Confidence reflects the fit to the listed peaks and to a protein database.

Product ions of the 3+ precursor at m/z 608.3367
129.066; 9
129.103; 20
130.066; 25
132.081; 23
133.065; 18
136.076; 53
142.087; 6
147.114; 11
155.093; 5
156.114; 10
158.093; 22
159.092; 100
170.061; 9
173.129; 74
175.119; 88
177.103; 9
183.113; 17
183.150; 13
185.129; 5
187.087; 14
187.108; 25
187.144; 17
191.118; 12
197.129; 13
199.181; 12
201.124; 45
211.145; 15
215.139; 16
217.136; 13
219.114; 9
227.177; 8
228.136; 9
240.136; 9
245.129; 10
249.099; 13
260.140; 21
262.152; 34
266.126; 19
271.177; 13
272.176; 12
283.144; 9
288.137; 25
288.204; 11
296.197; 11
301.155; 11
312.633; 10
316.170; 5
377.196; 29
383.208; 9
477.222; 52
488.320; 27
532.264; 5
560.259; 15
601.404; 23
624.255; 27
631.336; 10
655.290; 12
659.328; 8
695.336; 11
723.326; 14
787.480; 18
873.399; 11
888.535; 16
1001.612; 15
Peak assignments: 175.119 = y1, 288.204 = y2, 488.320 = y4, 601.404 = y5, 787.480 = y6, 888.535 = y7, 1001.612 = y8, 266.126 = b2, 477.222 = b5, 624.255 = b6, 312.633 = b6^2, 723.326 = b7, 158.093 = y1-17, 271.177 = y2-17, 249.099 = b2-17, 560.259 = b6-64, 659.328 = b7-64, 695.336 = a7, 159.092 = W immonium
Call: HQGPGM[+15.9949]VVLTWLSLLR (very high)
Modifications: oxidation on M6
Elemental formula: C83H135N23O21S
Precursor mass error: -2.2 ppm
Bond coverage: 11 of 15
Taxon: Homo sapiens
Neutral mass: 1821.988 Da

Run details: Organism: Homo sapiens. The sample: material: urinary exosomes. Digestion was done with trypsin. Fragmentation = HCD.